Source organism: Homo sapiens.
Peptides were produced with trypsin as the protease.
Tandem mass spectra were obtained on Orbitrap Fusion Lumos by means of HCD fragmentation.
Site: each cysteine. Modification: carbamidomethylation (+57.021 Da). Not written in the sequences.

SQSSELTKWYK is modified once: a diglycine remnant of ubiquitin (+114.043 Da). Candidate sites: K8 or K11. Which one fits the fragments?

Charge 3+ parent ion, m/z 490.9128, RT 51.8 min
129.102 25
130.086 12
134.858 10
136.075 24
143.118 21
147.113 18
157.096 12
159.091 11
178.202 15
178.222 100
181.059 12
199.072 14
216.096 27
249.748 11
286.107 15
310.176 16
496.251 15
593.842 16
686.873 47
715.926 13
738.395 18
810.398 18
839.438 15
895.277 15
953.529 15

The site is K8, that is, SQSSELTK[GG]WYK. Take y_1 at 147.113, y_2 at 310.176 and y_3 at 496.251: this evidence fits K8 and not K11.

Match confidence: secure
Peak identities: y_1-H2O = 129.102, y_1-NH3 = 130.086, imm. Y = 136.075, y_1 = 147.113, imm. W = 159.091, b_2-NH3 = 199.072, b_2 = 216.096, b_3-NH3 = 286.107, y_2 = 310.176, y_3 = 496.251, y_4 = 738.395, y_5 = 839.438